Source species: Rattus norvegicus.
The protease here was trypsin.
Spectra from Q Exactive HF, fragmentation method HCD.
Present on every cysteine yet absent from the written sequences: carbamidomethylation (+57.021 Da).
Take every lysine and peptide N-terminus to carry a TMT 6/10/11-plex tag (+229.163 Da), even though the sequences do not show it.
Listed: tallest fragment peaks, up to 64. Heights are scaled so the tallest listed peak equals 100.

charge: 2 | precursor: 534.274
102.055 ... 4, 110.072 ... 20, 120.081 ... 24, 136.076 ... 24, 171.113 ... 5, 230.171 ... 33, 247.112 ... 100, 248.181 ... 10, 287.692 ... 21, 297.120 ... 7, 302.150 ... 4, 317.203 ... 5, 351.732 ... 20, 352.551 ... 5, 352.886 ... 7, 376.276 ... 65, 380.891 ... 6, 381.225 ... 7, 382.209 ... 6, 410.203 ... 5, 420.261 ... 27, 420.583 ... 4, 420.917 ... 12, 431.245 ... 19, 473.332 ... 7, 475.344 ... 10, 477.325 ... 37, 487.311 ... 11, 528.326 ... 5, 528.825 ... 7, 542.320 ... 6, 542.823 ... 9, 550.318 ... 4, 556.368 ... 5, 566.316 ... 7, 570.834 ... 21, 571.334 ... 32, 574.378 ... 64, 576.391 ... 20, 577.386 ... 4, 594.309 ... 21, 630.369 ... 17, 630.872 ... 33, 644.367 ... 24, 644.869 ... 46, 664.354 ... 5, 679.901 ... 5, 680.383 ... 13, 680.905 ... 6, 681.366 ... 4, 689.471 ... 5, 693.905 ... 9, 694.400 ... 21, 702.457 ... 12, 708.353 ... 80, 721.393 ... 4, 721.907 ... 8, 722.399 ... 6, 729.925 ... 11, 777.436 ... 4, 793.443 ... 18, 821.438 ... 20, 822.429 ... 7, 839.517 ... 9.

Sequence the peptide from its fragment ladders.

Precursor m/z = 534.274, charge = 2+, neutral mass = 1066.533 Da.

Start at 1.007 (a proton) and follow the b series from the N-terminus:
b1 317.203: +316.196 = S with the terminal +229.16
b2 431.245: +114.042 = N
b3 594.309: +163.064 = Y
b4 708.353: +114.044 = N
b5 821.438: +113.085 = L/I
Remaining mass between the last b ion and MH+ - H2O: 228.09 = a gap that could be D + L/I, or E + V, or M + P, or N + N

Sequence with mass gaps: SNYNL<gap 228.09>. Leu and Ile weigh the same, so both are written L.

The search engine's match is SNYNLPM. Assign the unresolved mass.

PM weighs 228.093, for the gap of 228.09.
Its calculated mass is 1066.532 Da, and the precursor gives 1066.533.

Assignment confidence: high
Fragment ions: 247.112: y2, 317.203: b1, 431.245: b2, 594.309: b3, 708.353: b4, 821.438: b5, 566.316: a3, 793.443: a5, 136.076: Y immonium, 230.171: cleaved tag